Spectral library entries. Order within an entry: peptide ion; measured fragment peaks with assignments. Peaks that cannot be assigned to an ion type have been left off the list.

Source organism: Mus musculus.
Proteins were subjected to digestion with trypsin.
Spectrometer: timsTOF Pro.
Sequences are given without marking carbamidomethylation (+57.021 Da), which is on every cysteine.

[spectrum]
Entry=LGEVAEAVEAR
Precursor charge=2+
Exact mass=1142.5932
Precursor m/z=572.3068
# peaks
286.14 = 3 internal GEV
300.15 = 12 b3
357.17 = 3 internal GEVA
399.22 = 4 b4
470.26 = 4 b5
474.27 = 6 y4
545.30 = 25 y5
599.30 = 2 b6
656.34 = 2 y6-H2O
674.35 = 48 y6
727.37 = 3 y7-H2O
745.38 = 100 y7
844.45 = 39 y8
973.49 = 10 y9
1030.51 = 26 y10
Est. probability: 0.99

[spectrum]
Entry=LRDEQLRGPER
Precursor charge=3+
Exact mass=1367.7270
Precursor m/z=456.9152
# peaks
385.22 = 2 b3
401.21 = 1 y3
514.26 = 2 b4
614.32 = 2 a5
642.32 = 3 b5
710.39 = 2 y6-NH3
727.41 = 2 y6
738.38 = 1 b6-NH3
755.41 = 1 b6
855.48 = 2 y7
967.49 = 1 y8-NH3
984.52 = 3 y8
1082.53 = 2 y9-NH3
1099.55 = 8 y9
1237.63 = 1 y10-H2O
1238.62 = 7 y10-NH3
1368.74 = 100 p
Est. probability: 0.99

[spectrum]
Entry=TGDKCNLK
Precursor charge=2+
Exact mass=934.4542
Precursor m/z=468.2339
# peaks
274.10 = 4 b3
516.26 = 2 y4-H2O
517.24 = 4 y4-NH3
562.23 = 3 b5
662.37 = 3 y5
676.27 = 4 b6
789.35 = 9 b7
816.41 = 5 y7-H2O
834.42 = 20 y7
935.46 = 100 p
Est. probability: 0.95